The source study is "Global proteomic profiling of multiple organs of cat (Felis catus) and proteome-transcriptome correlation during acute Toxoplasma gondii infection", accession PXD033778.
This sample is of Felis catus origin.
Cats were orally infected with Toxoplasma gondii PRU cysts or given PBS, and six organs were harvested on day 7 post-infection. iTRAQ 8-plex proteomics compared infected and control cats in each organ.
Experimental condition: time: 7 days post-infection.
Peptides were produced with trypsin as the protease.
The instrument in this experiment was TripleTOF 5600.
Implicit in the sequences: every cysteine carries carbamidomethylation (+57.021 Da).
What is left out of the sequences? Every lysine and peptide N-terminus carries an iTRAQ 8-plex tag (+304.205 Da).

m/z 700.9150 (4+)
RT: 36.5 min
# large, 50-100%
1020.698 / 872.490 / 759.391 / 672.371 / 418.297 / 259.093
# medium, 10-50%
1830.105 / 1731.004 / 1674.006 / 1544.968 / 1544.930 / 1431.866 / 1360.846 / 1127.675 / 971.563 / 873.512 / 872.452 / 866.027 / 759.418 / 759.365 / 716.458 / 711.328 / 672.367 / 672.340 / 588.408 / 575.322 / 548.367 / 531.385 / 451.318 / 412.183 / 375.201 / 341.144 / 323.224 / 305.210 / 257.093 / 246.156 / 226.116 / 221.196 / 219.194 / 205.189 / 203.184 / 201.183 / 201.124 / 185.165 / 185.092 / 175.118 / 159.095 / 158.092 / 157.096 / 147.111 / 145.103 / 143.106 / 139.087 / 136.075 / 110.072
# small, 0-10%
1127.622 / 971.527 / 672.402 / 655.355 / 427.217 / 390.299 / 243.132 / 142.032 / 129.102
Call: LLGKPQDALEGVVLSPSLEAR [high, 99%]
Modified residues: only the fixed ones; Error: -0.4 ppm; Intensity explained: 52%; Bonds covered: 17 of 20; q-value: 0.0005; Source protein: AAA+ ATPase domain-containing protein (ATAD3A, A0ABI7YH97); Location: 306-326; Protein's organism: Felis catus; Observed mass: 2799.631 Da; Residues whose order the peaks leave open: P5-D7, S17-L18
Interpreted peaks: {"175.118": "y1", "246.156": "y2", "375.201": "y3", "575.322": "y5", "672.367": "y6", "759.391": "y7", "872.490": "y8", "971.563": "y9", "1127.622": "y11", "418.297": "b1", "531.385": "b2", "588.408": "b3", "1020.698": "b4", "1360.846": "b7", "1431.866": "b8", "1544.968": "b9", "1674.006": "b10", "1731.004": "b11", "866.027": "b11^2+", "1830.105": "b12", "158.092": "y1-NH3", "672.402": "b7-NH3^2+", "390.299": "a1", "129.102": "internal GV-CO", "157.096": "internal GV", "185.092": "internal SP", "201.124": "internal LS", "341.144": "internal PQD", "412.183": "internal PQDA", "427.217": "internal PSLE"}